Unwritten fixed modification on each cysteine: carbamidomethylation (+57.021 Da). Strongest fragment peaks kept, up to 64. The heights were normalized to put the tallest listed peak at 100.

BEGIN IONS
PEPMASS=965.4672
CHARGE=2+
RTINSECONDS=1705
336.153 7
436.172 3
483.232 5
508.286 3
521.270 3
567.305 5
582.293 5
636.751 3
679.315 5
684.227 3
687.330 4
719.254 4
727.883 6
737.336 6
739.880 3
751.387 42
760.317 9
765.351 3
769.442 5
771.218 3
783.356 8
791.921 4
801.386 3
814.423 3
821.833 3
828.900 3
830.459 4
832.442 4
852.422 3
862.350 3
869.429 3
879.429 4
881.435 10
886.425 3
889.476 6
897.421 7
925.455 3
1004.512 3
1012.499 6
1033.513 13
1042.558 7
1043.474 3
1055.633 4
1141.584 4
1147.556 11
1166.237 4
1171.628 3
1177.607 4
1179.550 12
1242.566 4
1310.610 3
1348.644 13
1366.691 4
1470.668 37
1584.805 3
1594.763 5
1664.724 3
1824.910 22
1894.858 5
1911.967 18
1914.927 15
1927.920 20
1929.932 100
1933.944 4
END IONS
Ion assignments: 751.387: y6+ | 879.429: y7+ | 1033.513: y9+ | 1147.556: y10+ | 1348.644: y12+ | 1594.763: y14+ | 336.153: b3+ | 483.232: b4+ | 582.293: b5+ | 783.356: b7+ | 897.421: b8+ | 1179.550: b11+ | 679.315: b6-NH3+ | 765.351: b7-H2O+
Sequences that fit:
1. AYTFVNSNPGQPACYLK (prob. 90%)
Error: +5.6 ppm
Explained intensity: 26%

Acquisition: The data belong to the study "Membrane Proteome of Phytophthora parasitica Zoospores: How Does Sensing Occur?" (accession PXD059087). Sample source (organism): Phytophthora nicotianae. The sample: material: zoospore flagella membrane fraction; time: zoospore stage; medium: V8 liquid medium, then 2% water agar for 7 days, zoospores released in water; extract: membrane-enriched (Mem-PER), SDS-PAGE gel band in-gel tryptic digest. The digesting enzyme was trypsin. The data come from timsTOF Pro.